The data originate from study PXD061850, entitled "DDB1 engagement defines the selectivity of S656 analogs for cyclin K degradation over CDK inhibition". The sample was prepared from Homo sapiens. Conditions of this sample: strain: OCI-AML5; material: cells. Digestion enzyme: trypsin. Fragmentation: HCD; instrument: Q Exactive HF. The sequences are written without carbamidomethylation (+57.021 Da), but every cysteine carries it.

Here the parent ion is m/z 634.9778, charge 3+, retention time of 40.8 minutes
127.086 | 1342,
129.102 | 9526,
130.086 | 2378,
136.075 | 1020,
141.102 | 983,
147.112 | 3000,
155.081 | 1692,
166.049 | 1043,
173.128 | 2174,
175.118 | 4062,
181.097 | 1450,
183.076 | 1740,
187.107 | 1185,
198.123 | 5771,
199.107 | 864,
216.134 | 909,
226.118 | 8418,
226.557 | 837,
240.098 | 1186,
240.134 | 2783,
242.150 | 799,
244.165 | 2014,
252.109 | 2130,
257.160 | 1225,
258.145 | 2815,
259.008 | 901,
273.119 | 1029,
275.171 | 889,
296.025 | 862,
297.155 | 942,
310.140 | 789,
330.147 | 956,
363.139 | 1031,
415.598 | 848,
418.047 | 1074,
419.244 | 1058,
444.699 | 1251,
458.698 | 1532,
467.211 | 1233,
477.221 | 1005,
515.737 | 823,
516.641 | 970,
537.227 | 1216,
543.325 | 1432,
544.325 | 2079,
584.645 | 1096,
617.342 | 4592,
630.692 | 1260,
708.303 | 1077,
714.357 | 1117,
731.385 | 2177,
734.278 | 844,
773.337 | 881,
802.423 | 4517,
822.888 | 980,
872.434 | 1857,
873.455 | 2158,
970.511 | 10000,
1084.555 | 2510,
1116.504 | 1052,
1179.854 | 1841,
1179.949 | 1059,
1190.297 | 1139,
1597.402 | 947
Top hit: [Delta:H(2)C(2)]-AQAEQQHNPAANPTMIR, fairly high
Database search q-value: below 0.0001; Taxon: Homo sapiens; Neutral mass: 1901.912 Da; Order taken from the database: A1-Q2, E4-H7, P13-T14, M15-I16
Peaks accounted for: {"y1": 175.12, "internal PT-H2O": 181.10, "a2": 198.12, "internal PT": 199.11, "b2": 226.12, "internal PAA": 240.13, "internal HN": 252.11, "b3": 297.16, "internal PTM": 330.15, "y3": 419.24, "b8-NH3²⁺": 458.70, "b8²⁺": 467.21, "internal QHNP": 477.22, "b9²⁺": 515.74, "b5-NH3": 537.23, "y5": 617.34, "y6-NH3": 714.36, "y6": 731.39, "y7": 802.42, "y8": 873.46, "y9": 970.51, "y10": 1084.56}